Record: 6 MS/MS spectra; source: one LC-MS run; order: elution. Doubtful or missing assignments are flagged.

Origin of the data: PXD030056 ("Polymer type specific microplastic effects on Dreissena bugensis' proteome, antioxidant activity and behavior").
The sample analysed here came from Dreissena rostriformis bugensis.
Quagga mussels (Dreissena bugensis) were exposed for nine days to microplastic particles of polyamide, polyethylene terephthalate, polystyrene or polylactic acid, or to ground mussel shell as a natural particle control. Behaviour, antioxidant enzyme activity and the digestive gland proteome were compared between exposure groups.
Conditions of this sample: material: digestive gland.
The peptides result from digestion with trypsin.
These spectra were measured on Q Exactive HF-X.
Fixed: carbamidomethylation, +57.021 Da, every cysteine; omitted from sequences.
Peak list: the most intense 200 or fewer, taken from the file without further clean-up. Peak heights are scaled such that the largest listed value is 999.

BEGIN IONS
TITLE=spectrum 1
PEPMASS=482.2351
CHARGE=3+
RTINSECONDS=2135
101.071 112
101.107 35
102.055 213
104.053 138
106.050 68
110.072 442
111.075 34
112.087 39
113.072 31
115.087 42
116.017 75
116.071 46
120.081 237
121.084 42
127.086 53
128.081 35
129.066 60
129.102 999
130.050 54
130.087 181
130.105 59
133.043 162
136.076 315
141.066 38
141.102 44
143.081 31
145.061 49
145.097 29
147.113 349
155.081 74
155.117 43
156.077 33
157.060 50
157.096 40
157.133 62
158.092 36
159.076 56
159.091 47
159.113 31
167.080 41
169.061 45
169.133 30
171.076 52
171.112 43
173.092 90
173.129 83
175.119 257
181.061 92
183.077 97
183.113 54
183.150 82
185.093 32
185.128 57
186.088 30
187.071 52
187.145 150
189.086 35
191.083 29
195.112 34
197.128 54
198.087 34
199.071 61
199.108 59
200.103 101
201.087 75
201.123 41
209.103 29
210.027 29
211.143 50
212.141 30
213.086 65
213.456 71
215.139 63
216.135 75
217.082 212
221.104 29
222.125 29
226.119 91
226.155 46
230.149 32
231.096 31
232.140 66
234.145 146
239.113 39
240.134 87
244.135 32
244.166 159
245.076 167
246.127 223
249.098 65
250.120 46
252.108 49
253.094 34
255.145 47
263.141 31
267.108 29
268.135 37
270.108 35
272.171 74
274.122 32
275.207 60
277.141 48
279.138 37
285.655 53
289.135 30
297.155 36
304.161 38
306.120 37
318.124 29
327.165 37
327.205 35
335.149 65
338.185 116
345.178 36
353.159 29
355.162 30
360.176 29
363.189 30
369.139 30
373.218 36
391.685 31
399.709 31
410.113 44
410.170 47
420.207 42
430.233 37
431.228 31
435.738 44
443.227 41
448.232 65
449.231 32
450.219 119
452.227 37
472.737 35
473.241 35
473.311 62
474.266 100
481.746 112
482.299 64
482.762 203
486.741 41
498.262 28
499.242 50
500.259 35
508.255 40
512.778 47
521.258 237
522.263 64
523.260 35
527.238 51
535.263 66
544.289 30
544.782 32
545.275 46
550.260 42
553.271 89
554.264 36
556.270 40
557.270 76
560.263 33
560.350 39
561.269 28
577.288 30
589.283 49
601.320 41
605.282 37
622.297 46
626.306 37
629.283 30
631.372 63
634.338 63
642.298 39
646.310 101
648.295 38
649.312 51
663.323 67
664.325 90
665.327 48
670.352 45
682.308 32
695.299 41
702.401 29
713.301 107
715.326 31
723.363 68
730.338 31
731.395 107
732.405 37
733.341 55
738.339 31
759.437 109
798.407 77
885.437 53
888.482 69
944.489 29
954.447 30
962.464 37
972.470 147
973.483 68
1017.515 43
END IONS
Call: AQCISSGALHEGSK
Estimated confidence: firm, 99%
Calculated monoisotopic mass: 1443.6776 Da; Precursor mass error: +4.0 ppm; Explained intensity: 26%; Measured neutral mass: 1443.683 Da
Ion assignments: immonium Q 101.071, immonium K 101.107, immonium E 102.055, immonium H 110.072, immonium H M+1 111.075, y1-H2O 129.102, y1-NH3 130.087, y1-H2O M+1 130.105, immonium C(cam) 133.043, y1 147.113, b2-NH3 183.077, b2 200.103, y2-H2O 216.135, y2 234.145, y5²⁺ 279.138, y6-NH3²⁺ 327.165, y8²⁺ 399.709, y4 420.207, y9²⁺ 443.227, y10²⁺ 486.741, y5 557.270, y6 670.352, y8 798.407, y9 885.437, y10 972.470

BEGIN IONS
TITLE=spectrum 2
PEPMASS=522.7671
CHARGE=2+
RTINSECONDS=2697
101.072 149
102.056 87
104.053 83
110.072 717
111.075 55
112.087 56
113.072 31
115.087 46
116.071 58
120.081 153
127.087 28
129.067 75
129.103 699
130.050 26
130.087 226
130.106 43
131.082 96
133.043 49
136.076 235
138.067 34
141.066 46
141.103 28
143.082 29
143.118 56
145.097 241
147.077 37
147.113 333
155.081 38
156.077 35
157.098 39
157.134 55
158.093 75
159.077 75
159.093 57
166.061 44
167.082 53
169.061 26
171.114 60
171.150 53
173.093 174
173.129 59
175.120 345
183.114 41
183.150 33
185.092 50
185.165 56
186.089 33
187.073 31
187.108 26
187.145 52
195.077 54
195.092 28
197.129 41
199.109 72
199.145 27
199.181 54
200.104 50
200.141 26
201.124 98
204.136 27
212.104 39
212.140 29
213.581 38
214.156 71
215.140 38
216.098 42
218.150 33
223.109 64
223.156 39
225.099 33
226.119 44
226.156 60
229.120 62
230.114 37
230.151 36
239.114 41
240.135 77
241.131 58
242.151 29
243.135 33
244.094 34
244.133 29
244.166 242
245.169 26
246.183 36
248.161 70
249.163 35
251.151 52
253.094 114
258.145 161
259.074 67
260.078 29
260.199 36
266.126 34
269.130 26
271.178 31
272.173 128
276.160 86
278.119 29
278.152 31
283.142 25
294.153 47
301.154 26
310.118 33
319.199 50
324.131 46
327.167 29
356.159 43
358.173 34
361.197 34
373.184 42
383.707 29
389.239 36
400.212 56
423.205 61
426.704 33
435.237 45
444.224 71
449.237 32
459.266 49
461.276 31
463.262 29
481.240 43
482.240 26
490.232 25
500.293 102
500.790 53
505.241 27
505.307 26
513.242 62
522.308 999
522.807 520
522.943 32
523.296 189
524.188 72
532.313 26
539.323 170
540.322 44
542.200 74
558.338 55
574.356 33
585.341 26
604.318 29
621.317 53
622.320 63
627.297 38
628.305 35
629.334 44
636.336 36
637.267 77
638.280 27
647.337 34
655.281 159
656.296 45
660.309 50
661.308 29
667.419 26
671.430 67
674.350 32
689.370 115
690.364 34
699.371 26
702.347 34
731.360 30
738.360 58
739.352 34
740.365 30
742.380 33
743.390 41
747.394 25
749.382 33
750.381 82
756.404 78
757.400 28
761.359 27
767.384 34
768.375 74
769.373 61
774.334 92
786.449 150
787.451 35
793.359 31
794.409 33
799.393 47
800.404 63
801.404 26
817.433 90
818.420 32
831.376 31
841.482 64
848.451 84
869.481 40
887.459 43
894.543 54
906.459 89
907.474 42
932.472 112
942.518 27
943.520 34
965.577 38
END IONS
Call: HGDMTLIEK via the M+1 peak
Estimated confidence: firm, 98%
Calculated monoisotopic mass: 1042.5117 Da; Explained intensity: 22%; Measured neutral mass: 1043.520 Da (M+1 peak)
Ion assignments: immonium E 102.056, immonium M 104.053, immonium H 110.072, immonium H M+1 111.075, y1-H2O 129.103, y1-NH3 130.087, y1-H2O M+1 130.106, y1 147.113, y2-H2O 258.145, y2 276.160, b3 310.118, y3 389.239, int(MTLI) 459.266, b5 542.200, a6 627.297, a6 M+1 628.305, b6-H2O 637.267, b6 655.281, b7 768.375, b7 M+1 769.373, y8 906.459

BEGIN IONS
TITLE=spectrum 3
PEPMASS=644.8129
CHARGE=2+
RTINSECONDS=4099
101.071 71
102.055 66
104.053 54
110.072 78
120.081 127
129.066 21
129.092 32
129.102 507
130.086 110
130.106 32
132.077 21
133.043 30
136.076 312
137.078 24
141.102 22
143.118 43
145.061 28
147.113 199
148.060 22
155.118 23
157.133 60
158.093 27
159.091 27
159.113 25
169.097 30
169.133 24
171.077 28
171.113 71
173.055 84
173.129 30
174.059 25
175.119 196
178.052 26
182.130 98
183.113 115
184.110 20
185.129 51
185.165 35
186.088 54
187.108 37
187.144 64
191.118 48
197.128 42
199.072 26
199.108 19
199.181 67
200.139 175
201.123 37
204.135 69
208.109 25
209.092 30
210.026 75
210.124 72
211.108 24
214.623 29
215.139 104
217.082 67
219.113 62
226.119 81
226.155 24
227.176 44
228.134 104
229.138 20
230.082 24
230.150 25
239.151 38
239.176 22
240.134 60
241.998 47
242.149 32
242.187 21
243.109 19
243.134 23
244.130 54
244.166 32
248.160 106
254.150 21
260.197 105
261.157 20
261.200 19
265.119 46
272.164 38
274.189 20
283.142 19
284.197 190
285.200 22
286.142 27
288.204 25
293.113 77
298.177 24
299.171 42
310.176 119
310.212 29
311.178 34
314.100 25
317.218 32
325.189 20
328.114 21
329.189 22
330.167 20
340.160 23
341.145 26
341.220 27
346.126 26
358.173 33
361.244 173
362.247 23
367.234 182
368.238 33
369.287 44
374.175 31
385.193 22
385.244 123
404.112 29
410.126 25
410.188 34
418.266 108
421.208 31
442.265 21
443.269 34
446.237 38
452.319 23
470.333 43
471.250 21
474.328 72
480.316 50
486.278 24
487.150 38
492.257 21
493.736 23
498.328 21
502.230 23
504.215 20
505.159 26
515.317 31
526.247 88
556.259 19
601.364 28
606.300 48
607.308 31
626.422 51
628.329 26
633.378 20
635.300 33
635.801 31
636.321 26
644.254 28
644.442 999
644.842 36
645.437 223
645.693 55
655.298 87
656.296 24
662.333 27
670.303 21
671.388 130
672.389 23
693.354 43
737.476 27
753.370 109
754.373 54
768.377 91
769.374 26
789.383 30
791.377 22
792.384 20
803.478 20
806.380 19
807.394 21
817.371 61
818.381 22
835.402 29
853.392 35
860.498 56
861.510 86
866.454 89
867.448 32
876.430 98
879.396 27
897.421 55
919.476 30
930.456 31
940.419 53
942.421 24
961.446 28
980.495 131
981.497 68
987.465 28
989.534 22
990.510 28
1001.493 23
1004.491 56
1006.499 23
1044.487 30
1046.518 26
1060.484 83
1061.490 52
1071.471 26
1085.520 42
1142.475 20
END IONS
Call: QVYEIESEYK via the M+1 peak
Estimated confidence: firm, 99%
Calculated monoisotopic mass: 1286.6030 Da; Explained intensity: 23%; Measured neutral mass: 1287.611 Da (M+1 peak)
Ion assignments: a1 101.071, immonium E 102.055, y1-H2O 129.102, y1-NH3 130.086, y1-H2O M+1 130.106, immonium Y 136.076, immonium Y M+1 137.078, y1 147.113, a2 200.139, b2-H2O 210.124, b2-NH3 211.108, b2 228.134, b2 M+1 229.138, y2 310.176, y2 M+1 311.178, int(ESE-H2O) 328.114, int(IES) 330.167, int(ESE) 346.126, b3-NH3 374.175, y3-H2O 421.208, b4-H2O 502.230, y4 526.247, parent-H2O²⁺ 635.300, parent-H2O²⁺ M+1 635.801, y5 655.298, y5 M+1 656.296, y6 768.377, y6 M+1 769.374, y7 897.421, y8 1060.484, y8 M+1 1061.490

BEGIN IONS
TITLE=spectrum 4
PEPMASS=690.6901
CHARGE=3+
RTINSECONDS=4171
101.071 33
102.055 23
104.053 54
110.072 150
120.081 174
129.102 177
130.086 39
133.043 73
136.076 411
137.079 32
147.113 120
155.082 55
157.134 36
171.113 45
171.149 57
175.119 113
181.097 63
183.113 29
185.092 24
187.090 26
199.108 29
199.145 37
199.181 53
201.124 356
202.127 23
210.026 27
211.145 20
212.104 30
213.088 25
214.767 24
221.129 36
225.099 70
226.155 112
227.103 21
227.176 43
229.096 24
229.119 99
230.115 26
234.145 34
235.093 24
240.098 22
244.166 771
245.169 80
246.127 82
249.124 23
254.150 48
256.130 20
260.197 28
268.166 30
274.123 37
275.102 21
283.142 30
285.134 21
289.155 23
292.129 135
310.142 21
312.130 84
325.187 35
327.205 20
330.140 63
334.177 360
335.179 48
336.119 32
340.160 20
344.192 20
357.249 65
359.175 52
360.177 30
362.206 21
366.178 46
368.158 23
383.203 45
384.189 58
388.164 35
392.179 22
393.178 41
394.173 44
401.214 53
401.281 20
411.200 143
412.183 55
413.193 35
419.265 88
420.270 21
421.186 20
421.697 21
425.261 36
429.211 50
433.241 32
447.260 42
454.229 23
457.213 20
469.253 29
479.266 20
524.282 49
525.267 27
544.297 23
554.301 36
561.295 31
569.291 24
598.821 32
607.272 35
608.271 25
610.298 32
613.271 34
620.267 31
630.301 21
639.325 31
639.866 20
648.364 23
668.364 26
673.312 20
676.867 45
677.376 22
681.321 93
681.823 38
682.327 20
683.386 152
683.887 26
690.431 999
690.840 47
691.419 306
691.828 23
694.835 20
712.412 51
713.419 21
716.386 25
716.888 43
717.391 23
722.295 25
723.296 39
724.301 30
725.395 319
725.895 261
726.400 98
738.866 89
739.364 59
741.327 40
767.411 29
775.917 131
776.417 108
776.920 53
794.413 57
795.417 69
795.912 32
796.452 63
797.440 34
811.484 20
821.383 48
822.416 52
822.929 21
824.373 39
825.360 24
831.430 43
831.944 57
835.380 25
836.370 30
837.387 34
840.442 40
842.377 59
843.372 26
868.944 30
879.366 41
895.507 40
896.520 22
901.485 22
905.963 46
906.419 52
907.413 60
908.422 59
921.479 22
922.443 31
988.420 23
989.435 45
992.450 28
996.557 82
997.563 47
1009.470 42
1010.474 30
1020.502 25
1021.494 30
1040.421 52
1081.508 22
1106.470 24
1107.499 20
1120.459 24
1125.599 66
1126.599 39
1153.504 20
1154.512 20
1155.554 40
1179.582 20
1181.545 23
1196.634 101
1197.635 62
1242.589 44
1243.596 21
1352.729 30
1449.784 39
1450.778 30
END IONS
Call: unknown
Measured neutral mass: 2069.048 Da

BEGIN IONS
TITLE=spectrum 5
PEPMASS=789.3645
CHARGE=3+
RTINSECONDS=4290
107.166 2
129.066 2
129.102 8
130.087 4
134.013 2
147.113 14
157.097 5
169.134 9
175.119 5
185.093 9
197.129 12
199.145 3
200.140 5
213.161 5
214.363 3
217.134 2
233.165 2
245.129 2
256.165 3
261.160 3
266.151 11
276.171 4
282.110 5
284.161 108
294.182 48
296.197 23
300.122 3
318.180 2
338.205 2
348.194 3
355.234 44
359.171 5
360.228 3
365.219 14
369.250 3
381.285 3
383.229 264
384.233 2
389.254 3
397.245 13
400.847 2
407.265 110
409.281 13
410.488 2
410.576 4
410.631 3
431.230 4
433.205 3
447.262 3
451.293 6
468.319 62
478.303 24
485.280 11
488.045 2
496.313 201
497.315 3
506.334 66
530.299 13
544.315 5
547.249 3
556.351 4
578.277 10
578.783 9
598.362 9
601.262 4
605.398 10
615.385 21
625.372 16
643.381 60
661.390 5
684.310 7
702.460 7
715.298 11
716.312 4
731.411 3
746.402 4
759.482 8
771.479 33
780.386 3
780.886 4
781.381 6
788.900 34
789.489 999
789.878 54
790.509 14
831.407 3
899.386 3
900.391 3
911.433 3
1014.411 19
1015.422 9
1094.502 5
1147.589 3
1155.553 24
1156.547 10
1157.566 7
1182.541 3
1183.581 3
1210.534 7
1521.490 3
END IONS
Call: DREAENPSDPVPFNIHEQDR via the M+1 peak
Estimated confidence: good, 90%
Calculated monoisotopic mass: 2364.0731 Da; Explained intensity: 5%; Measured neutral mass: 2365.072 Da (M+1 peak)
Ion assignments: y1 175.119, y4 547.249, y9²⁺ 578.277, y9²⁺ M+1 578.783, b5 601.262, y5 684.310, b6 715.298, b8 899.386, b8 M+1 900.391, y7 911.433, b9 1014.411, b9 M+1 1015.422, y9 1155.553, y9 M+1 1156.547, a11 1182.541, b11 1210.534

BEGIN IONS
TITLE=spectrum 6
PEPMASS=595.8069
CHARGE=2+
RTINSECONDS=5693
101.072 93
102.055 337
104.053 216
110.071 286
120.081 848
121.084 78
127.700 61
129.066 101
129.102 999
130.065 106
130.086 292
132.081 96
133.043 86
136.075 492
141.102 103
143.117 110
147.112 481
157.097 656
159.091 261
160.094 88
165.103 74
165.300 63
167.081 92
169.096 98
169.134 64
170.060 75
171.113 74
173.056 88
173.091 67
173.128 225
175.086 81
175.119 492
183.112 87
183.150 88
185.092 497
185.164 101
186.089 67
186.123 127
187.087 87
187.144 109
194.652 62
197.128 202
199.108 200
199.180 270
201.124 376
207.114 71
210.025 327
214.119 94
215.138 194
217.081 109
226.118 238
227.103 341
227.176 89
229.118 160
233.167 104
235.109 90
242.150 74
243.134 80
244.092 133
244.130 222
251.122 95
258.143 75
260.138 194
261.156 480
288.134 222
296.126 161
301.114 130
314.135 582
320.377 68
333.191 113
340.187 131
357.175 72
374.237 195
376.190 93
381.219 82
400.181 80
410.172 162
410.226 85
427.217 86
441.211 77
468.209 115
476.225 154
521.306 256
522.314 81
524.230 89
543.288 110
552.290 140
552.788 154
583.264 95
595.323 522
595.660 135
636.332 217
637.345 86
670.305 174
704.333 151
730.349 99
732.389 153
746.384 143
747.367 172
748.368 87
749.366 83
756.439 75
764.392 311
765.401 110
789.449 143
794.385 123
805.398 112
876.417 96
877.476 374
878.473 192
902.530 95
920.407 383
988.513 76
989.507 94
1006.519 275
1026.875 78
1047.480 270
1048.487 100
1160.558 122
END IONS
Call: SPELQDFLNK
Estimated confidence: firm, 99%
Calculated monoisotopic mass: 1189.5979 Da; Precursor mass error: +1.1 ppm; Explained intensity: 43%; Measured neutral mass: 1189.599 Da
Ion assignments: immonium Q 101.072, immonium E 102.055, immonium F 120.081, immonium F M+1 121.084, y1-H2O 129.102, y1-NH3 130.086, y1 147.112, a2 157.097, b2-H2O 167.081, b2 185.092, y2-NH3 244.130, y2 261.156, b3-H2O 296.126, b3 314.135, int(PEL) 340.187, int(LQD) 357.175, y3 374.237, b4 427.217, y4 521.306, y4 M+1 522.314, y9-H2O²⁺ 543.288, y9²⁺ 552.290, y9²⁺ M+1 552.788, y5 636.332, b6 670.305, y6-H2O 746.384, y6-NH3 747.367, y6-NH3 M+1 748.368, y6-NH3 M+2 749.366, y6 764.392, y6 M+1 765.401, y7 877.476, y7 M+1 878.473, y8-H2O 988.513, y8 1006.519